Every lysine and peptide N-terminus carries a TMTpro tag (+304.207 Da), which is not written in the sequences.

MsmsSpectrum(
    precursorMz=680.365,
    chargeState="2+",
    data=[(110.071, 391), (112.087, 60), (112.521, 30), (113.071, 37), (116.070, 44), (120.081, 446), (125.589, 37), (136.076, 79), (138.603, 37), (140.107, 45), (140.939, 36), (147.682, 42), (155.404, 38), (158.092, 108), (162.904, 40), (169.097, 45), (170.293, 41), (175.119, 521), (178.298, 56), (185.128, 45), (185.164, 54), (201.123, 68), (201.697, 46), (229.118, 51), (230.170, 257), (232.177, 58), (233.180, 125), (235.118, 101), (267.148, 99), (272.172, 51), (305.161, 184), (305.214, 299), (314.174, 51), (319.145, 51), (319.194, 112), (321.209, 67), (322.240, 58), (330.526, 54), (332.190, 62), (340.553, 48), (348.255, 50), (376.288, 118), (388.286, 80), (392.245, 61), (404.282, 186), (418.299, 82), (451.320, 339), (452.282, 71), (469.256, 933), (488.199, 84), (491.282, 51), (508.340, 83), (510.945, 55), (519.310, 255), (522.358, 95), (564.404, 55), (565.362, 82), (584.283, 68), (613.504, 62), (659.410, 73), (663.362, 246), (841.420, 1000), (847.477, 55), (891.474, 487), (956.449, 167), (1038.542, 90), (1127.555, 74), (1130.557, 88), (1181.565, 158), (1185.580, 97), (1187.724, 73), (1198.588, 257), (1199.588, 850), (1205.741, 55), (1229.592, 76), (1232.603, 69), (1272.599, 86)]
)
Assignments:
imm. R-NH3	112.087
imm. F	120.081
y1-NH3	158.092
y1	175.119
internal-SI	201.123
internal-ID	229.118
y2-NH3	305.161
cleaved tag	305.214
a1	376.288
b1	404.282
y3	469.256
b2	519.310
y4	584.283
b4	663.362
y7	841.420
b6	891.474
y8	956.449
b7	1038.542
Peptide: VDGSIDFFR (0.99)
Mods: only the fixed ones
Matched intensity: 49%
Backbone bonds with an ion: 7 of 8
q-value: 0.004

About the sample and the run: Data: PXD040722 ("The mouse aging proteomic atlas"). The sample analysed here came from Mus musculus. The sample: strain: C57BL/6J; genotype: wild type; mixed in run: ages 6, 15, 24 and 30 months. The peptides come from proteins digested with trypsin. The spectra were recorded on Orbitrap Fusion Lumos.